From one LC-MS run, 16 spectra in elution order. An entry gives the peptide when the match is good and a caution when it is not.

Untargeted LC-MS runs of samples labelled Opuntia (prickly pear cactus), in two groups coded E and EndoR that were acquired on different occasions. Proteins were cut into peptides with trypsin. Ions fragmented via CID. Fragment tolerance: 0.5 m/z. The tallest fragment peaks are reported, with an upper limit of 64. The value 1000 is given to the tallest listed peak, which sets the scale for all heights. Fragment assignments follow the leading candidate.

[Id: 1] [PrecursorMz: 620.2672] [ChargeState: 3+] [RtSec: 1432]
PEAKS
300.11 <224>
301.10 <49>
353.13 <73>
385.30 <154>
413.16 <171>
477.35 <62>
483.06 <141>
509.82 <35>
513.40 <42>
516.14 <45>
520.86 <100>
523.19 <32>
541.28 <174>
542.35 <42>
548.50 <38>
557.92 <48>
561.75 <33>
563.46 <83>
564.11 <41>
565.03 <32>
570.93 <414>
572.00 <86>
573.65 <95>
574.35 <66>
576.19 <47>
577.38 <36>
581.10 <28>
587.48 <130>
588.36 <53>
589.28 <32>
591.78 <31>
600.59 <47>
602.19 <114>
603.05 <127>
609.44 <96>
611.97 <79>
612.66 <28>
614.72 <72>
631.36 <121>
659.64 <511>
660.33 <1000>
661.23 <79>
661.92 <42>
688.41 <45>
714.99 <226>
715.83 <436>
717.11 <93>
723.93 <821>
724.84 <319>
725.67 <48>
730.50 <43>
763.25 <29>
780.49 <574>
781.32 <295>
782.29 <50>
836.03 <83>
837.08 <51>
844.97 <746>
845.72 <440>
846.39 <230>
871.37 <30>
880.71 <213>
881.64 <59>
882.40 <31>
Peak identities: 573.65 (y9 2+) | 631.36 (y10 2+) | 659.64 (y11 2+) | 723.93 (y12 2+) | 483.06 (y12 3+) | 780.49 (y13 2+) | 520.86 (y13 3+) | 844.97 (y14 2+) | 880.71 (y15 2+) | 587.48 (y15 3+) | 300.11 (b3) | 413.16 (b4) | 541.28 (b5) | 714.99 (y12-H2O 2+) | 836.03 (y14-H2O 2+) | 385.30 (a4) | 542.35 (b5 M+1)
Shortlist:
- VAEIQGDEEEAHEC[Carbamidomethyl]SR 99%
Molecular formula: C73H115N23O32S
Mass error: -0.1 ppm
Backbone bonds with an ion: 7 of 15
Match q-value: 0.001

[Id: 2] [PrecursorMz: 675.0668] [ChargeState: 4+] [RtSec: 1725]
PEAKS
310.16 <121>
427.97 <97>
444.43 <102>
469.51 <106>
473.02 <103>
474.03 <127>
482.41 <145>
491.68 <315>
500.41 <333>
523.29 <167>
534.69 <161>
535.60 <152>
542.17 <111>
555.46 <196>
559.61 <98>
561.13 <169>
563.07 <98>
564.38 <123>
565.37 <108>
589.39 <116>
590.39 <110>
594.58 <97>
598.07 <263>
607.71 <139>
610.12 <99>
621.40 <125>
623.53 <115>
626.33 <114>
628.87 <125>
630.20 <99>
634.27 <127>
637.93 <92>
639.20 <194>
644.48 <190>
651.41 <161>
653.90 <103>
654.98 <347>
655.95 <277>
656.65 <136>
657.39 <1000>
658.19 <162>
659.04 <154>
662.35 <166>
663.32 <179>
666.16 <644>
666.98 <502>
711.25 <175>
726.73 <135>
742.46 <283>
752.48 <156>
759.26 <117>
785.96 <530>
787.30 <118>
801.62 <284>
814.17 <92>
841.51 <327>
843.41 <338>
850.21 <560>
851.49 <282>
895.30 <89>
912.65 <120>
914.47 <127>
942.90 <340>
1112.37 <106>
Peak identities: 310.16 (y2) | 895.30 (y7) | 742.46 (y13 2+) | 785.96 (y14 2+) | 850.21 (y15 2+) | 942.90 (y17 2+) | 814.17 (b8) | 500.41 (b10 2+) | 564.38 (b11 2+) | 607.71 (b12 2+) | 651.41 (b13 2+) | 787.30 (b16 2+)
Shortlist:
- TTHGSDQSGQQSSSNATKPYIPDYK 95%
Molecular formula: C113H173N33O44
Mass error: +2.5 ppm
Backbone bonds with an ion: 8 of 24
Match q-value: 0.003

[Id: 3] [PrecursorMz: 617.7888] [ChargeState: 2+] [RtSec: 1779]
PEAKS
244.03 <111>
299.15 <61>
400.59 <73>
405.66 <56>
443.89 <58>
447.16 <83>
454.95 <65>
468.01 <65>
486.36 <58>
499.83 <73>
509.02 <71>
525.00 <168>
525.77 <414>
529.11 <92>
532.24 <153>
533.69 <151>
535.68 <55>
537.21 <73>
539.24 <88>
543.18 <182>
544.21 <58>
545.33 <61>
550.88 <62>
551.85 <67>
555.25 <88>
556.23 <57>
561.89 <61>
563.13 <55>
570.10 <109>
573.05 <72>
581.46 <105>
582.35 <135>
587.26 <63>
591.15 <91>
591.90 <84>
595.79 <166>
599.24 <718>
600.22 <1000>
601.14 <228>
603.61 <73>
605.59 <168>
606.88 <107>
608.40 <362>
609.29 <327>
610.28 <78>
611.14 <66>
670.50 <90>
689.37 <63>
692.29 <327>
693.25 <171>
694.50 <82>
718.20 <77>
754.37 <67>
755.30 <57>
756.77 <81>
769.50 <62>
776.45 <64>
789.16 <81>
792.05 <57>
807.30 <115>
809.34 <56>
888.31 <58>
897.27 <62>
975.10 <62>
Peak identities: 692.29 (y5) | 807.30 (y6) | 525.77 (y8 2+) | 582.35 (y9 2+) | 299.15 (b3) | 543.18 (b5) | 897.27 (b8) | 608.40 (precursor-H2O 2+) | 544.21 (b5 M+1) | 693.25 (y5 M+1)
Shortlist:
- ALNEDPEQYR 90%
Molecular formula: C52H79N15O20
Mass error: +0.4 ppm
Backbone bonds with an ion: 6 of 9
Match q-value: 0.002

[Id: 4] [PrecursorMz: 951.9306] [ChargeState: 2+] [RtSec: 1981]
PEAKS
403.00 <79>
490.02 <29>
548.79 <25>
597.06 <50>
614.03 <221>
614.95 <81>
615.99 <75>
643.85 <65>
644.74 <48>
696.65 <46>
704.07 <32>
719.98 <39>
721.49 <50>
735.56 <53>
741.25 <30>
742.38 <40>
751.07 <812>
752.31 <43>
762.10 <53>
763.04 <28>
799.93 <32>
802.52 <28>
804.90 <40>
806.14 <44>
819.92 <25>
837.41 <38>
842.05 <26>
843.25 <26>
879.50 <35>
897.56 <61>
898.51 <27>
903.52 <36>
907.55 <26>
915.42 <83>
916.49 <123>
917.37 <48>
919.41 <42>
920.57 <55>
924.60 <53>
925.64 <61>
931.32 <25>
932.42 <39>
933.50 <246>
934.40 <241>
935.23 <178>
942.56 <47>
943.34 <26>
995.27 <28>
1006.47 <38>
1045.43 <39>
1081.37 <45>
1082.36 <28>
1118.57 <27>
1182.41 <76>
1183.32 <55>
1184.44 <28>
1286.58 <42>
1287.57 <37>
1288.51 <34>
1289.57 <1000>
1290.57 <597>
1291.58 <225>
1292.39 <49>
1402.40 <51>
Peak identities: none
Shortlist: no confident match

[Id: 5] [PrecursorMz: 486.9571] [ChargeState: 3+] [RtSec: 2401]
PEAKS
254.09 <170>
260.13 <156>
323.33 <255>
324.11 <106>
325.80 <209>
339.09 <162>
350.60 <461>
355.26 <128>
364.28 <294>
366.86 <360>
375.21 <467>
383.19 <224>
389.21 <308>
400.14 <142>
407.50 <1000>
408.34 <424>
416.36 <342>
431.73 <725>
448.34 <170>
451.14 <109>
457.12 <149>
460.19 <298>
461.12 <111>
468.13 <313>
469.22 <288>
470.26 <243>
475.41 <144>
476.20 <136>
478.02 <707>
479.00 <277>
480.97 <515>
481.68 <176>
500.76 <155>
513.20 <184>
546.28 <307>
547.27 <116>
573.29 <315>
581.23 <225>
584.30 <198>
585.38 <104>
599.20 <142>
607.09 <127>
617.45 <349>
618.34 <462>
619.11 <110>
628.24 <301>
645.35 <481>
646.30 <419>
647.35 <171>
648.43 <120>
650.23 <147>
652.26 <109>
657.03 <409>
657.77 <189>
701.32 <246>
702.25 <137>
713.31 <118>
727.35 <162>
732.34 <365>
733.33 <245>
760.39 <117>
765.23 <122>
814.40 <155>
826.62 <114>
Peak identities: 546.28 (y5) | 645.35 (y6) | 732.34 (y7) | 366.86 (y7 2+) | 416.36 (y8 2+) | 628.24 (b6) | 727.35 (b7) | 364.28 (b7 2+) | 814.40 (b8) | 457.12 (b9 2+) | 500.76 (b10 2+) | 657.03 (b13 2+) | 480.97 (precursor-H2O 3+) | 547.27 (y5 M+1)
Shortlist:
- KVGETLVSVSNVVK 75%
- none of these 25%

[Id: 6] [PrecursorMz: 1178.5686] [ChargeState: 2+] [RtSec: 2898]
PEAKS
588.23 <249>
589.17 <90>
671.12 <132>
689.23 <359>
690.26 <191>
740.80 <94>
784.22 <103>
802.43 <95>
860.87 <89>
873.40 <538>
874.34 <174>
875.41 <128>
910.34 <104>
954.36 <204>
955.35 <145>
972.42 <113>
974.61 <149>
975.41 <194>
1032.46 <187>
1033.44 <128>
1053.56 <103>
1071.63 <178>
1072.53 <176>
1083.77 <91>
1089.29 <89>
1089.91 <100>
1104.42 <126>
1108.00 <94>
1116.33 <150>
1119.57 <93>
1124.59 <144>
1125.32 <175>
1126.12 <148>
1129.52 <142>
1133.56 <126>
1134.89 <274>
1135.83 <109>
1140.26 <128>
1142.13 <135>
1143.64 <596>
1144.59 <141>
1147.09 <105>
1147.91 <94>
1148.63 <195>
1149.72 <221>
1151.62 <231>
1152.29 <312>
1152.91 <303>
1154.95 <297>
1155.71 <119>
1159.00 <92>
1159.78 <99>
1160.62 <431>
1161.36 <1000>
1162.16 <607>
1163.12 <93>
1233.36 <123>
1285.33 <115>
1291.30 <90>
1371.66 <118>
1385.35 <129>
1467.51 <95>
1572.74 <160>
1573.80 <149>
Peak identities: 588.23 (y5) | 689.23 (y6) | 802.43 (y7) | 873.40 (y8) | 972.42 (y9) | 1071.63 (y10) | 1371.66 (y13) | 1572.74 (y15) | 1032.46 (y19 2+) | 784.22 (b6) | 1285.33 (b11) | 1053.56 (y10-H2O) | 589.17 (y5 M+1) | 690.26 (y6 M+1) | 874.34 (y8 M+1) | 1573.80 (y15 M+1)
Shortlist:
- YEDNFDSNSNVVVAITPTDKK 99%
Molecular formula: C102H158N26O38
Mass error: -0.2 ppm
Backbone bonds with an ion: 9 of 20
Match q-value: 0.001

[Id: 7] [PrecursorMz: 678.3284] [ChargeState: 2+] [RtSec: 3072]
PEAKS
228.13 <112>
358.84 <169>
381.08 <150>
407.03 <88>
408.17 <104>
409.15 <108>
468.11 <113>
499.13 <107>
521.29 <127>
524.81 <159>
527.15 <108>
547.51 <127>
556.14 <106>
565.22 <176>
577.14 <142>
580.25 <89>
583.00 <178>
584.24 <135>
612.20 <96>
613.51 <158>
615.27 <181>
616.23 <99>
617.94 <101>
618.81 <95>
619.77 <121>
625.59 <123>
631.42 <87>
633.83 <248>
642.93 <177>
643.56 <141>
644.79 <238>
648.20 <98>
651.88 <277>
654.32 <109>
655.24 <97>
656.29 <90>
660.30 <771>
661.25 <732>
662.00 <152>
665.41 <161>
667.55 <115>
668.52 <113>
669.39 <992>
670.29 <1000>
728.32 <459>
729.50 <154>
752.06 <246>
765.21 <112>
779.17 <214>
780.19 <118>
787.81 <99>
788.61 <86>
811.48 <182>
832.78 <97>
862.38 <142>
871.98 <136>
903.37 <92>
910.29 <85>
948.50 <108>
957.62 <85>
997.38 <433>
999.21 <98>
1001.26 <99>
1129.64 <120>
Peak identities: 407.03 (y3) | 665.41 (y5) | 779.17 (y6) | 910.29 (y7) | 997.38 (y8) | 499.13 (y8 2+) | 577.14 (b6) | 648.20 (y5-NH3) | 228.13 (b3-H2O) | 669.39 (precursor-H2O 2+) | 670.29 (precursor-NH3 2+) | 780.19 (y6 M+1)
Shortlist:
- SSALSMNEEFLK 55%
- none of these 45%

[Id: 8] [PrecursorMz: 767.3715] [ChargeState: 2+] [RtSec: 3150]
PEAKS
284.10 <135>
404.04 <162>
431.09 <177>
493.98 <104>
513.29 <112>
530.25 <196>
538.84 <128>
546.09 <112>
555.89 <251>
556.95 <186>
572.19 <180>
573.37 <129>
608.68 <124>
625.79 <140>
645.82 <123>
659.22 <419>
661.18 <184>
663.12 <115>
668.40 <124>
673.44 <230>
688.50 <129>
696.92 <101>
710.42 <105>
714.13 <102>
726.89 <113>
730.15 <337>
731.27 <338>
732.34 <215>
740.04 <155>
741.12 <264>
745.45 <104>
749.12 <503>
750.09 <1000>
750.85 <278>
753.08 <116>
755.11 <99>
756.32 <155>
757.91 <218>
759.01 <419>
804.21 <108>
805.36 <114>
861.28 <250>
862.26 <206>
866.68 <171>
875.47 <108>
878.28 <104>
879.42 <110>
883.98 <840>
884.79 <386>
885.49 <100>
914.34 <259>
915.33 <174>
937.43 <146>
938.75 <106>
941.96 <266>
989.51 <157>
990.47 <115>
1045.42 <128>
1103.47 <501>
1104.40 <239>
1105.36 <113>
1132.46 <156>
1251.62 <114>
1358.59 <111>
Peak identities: none
Shortlist: unassigned

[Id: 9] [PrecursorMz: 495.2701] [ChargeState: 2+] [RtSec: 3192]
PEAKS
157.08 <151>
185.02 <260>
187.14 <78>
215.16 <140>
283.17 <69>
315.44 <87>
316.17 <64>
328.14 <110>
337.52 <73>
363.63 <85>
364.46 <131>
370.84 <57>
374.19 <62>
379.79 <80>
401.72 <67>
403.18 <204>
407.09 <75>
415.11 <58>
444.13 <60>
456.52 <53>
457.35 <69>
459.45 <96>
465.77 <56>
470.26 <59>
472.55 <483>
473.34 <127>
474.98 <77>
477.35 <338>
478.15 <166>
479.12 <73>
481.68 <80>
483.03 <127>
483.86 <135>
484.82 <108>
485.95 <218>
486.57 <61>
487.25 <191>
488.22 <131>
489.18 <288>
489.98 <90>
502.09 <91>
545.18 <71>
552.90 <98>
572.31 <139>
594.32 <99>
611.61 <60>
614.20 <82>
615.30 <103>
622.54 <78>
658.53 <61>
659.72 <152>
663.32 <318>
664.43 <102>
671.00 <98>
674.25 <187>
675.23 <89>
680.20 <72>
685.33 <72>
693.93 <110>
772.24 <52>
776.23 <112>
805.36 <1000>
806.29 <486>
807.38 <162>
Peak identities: 444.13 (y4) | 674.25 (y6) | 805.36 (y7) | 185.02 (b2) | 316.17 (b3) | 772.24 (b7) | 157.08 (a2) | 403.18 (y7 2+ or a4) | 675.23 (y6 M+1) | 806.29 (y7 M+1)
Shortlist:
- AIMDDLLAK 75%
- none of these 25%

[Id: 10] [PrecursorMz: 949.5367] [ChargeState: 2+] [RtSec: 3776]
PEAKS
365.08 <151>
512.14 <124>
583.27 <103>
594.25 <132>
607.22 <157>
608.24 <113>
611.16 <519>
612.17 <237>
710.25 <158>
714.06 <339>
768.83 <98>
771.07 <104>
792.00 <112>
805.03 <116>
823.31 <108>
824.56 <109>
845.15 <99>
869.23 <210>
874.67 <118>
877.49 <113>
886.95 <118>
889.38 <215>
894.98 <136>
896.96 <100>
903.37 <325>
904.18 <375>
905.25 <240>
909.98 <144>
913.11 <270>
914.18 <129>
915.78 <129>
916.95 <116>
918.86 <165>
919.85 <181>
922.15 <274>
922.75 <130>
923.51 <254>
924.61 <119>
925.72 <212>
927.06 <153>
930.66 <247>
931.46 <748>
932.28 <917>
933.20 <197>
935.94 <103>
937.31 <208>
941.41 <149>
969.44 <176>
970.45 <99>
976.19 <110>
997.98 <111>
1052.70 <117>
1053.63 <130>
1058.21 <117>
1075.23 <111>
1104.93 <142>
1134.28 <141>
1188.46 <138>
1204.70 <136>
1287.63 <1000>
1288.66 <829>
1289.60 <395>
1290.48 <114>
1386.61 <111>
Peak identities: 710.25 (y6) | 823.31 (y7) | 937.31 (y8) | 1287.63 (y12) | 1386.61 (y13) | 365.08 (b3) | 512.14 (b4) | 611.16 (b5) | 1188.46 (b11) | 594.25 (b5-NH3) | 583.27 (a5) | 612.17 (b5 M+1) | 1288.66 (y12 M+1)
Shortlist:
- NHLFVPGPVNIPEPVIR 90%
Molecular formula: C89H140N24O22
Mass error: +0.8 ppm
Backbone bonds with an ion: 6 of 16
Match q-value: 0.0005

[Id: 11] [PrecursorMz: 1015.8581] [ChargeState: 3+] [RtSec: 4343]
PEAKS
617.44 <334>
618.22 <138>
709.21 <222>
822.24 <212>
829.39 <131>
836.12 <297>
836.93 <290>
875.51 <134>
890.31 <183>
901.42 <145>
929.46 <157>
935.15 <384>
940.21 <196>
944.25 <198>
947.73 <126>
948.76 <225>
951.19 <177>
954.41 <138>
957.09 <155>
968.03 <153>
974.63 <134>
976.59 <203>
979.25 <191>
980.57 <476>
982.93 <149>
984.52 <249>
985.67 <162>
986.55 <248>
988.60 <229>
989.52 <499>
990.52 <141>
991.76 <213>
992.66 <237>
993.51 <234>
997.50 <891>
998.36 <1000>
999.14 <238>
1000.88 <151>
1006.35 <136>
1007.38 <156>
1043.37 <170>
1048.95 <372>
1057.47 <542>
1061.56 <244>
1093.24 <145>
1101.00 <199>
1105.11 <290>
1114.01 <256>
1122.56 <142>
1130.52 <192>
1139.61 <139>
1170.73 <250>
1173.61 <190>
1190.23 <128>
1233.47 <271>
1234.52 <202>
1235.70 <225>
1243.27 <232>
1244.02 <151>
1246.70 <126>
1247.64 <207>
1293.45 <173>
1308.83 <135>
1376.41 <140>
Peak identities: none
Shortlist: not identified

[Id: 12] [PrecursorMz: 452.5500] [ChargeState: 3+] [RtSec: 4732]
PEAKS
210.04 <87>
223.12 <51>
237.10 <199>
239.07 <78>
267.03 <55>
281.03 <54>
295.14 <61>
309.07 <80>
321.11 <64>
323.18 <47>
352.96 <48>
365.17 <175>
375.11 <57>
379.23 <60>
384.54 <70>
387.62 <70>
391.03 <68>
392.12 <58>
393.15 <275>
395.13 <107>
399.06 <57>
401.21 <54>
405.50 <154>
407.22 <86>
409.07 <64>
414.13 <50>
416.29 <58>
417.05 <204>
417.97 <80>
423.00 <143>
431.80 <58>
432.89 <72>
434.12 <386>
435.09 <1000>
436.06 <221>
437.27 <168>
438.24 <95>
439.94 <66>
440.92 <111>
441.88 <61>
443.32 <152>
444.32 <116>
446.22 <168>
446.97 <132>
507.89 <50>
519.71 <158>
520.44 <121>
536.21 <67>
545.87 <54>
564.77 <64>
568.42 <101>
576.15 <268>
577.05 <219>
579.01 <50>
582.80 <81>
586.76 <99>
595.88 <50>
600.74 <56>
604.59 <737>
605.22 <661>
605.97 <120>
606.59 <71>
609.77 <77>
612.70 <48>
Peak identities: none
Shortlist: no confident match

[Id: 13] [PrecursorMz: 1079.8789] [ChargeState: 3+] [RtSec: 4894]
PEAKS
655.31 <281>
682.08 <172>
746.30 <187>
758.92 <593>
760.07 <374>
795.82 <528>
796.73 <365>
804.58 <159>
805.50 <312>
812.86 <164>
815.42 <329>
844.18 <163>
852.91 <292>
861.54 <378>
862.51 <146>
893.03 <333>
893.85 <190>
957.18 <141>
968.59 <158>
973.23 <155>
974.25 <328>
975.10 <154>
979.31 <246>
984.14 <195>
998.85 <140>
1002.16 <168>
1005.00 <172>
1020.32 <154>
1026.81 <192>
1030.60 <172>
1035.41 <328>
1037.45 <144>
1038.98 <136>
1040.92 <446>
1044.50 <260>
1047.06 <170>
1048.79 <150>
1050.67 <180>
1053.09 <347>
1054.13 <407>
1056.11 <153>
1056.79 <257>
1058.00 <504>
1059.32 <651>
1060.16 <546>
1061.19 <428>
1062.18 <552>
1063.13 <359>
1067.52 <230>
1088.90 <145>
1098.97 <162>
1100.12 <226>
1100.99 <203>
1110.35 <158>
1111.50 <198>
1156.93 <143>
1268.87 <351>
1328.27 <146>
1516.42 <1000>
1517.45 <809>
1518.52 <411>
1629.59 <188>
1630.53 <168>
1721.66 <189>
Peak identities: 1044.50 (y9) | 1516.42 (y13) | 758.92 (y13 2+) | 1629.59 (y14) | 815.42 (y14 2+) | 1047.06 (y28 3+) | 655.31 (b12 2+) | 861.54 (b16 2+) | 1328.27 (b24 2+) | 1517.45 (y13 M+1) | 1630.53 (y14 M+1)
Shortlist:
- VNVTEKPLEALDLSVLPMDESQFVDSAYK 90%
Molecular formula: C144H229N33O49S
Mass error: -0.4 ppm
Backbone bonds with an ion: 6 of 28
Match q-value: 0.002

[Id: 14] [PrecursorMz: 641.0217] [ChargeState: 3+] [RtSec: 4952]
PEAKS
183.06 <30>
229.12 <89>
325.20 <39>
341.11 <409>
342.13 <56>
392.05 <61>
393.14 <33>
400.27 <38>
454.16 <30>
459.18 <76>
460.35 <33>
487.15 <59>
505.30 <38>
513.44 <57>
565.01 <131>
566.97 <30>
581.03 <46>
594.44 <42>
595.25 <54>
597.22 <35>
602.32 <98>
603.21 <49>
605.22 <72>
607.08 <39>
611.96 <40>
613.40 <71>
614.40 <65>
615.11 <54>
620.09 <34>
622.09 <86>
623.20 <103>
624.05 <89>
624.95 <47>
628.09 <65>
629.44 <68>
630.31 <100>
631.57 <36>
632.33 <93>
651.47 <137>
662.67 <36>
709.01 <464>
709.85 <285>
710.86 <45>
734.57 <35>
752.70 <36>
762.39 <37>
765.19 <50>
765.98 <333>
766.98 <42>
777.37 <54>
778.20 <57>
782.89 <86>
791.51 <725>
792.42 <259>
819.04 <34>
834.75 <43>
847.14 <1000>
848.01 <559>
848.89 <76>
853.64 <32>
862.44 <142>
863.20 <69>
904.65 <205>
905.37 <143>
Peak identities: 513.44 (y9 2+) | 651.47 (y11 2+) | 709.01 (y12 2+) | 847.14 (y14 2+) | 565.01 (y14 3+) | 904.65 (y15 2+) | 229.12 (b2) | 392.05 (b3) | 630.31 (b10 2+) | 602.32 (b5-H2O) | 603.21 (b5-H2O M+1)
Shortlist:
- LDYLDLYLIHFPVATK 98%
Molecular formula: C94H141N19O24
Mass error: +1.9 ppm
Backbone bonds with an ion: 7 of 15
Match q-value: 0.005

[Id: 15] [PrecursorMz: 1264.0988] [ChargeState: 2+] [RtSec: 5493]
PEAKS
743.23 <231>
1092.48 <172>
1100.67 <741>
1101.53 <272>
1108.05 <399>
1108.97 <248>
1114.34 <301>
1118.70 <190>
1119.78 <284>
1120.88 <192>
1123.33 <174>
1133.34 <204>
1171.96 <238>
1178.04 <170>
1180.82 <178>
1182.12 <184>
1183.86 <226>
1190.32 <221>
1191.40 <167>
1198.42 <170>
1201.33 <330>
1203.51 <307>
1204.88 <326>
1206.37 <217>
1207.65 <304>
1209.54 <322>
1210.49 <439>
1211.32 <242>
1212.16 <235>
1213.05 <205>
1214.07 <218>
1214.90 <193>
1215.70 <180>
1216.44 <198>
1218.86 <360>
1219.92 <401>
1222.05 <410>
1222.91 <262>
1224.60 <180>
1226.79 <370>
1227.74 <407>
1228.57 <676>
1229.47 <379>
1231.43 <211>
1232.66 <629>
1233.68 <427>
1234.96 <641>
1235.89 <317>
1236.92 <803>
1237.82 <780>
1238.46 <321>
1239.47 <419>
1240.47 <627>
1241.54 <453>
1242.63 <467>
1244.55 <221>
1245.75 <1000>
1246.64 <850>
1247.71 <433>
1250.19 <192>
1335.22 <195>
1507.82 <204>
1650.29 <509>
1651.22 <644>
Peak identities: 1133.34 (y10) | 1118.70 (y19-H2O 2+) | 743.23 (b7-NH3 or y7)
Shortlist:
- SVSQLMNLMDQFM[Oxidation]ENPLLSASR 55%
- none of these 45%

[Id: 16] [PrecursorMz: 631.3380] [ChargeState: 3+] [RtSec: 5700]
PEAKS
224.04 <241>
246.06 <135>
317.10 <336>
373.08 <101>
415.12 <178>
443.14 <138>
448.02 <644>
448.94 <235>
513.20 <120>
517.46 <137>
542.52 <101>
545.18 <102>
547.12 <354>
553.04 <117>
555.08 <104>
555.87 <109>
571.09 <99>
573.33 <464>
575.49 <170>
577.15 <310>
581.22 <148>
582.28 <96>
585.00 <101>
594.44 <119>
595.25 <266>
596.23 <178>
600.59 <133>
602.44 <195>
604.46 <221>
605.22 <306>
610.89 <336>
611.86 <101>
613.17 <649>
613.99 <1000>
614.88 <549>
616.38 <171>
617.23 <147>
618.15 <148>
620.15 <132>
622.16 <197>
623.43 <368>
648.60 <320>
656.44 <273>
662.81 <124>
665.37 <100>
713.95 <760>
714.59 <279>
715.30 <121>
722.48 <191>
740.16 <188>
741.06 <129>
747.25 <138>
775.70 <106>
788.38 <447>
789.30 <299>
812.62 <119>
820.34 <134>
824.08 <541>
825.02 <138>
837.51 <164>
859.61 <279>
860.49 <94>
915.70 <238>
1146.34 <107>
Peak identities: 246.06 (y2) | 317.10 (y3) | 448.02 (y4) | 547.12 (y5) | 747.25 (y7) | 595.25 (y11 2+) | 740.16 (y14 2+) | 775.70 (y15 2+) | 545.18 (b6) | 573.33 (b12 2+) | 788.38 (b16 2+) | 824.08 (b17 2+) | 859.61 (b18 2+) | 713.95 (b15-H2O 2+) | 448.94 (y4 M+1)
Shortlist:
- AALSAMASVTEILSVMAAR 90%
Molecular formula: C80H142N22O26S2
Mass error: +0.8 ppm
Backbone bonds with an ion: 10 of 18
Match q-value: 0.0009